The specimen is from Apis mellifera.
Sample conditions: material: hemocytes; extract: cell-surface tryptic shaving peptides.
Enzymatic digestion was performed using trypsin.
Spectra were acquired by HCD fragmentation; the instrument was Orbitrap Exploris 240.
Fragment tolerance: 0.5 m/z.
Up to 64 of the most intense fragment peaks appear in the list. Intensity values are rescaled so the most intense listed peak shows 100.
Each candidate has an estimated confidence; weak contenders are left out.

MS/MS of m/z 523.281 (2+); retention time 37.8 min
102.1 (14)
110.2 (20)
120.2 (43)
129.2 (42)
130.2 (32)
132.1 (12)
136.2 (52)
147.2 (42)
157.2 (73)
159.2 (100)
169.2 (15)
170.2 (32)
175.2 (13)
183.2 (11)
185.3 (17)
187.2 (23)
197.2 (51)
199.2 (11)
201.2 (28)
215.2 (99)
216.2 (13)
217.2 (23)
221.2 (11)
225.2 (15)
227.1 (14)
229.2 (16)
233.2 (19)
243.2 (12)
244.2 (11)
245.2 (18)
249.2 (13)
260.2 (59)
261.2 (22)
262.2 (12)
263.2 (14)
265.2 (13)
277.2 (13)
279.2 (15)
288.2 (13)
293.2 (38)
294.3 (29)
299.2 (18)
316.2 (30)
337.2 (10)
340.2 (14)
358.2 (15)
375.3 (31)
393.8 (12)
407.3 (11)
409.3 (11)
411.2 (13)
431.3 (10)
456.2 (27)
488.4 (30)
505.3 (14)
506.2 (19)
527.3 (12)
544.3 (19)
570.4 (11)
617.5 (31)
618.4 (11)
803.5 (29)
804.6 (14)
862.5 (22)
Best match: EIWEIDLK
Probability correct: 0.99
Modified residues: none; Chemical formula: C49H76N10O15; Theoretical neutral mass: 1044.5492 Da; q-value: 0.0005; Source protein: Electron transfer flavoprotein-ubiquinone oxidoreductase (552343, A0A7M7R8Q0); Position in protein: 266-273; Precursor neutral mass: 1044.547 Da; Residues whose order the peaks leave open: E1-I2
Identified fragments: a1 102.1 | y1-H2O 129.2 | y1 147.2 | imm(W) 159.2 | a2 215.2 | b2-H2O 225.2 | b2 243.2 | y2 260.2 | y3 375.3 | b3-H2O 411.2 | y4 488.4 | y5 617.5 | y5 13C 618.4 | y6 803.5 | y6 13C 804.6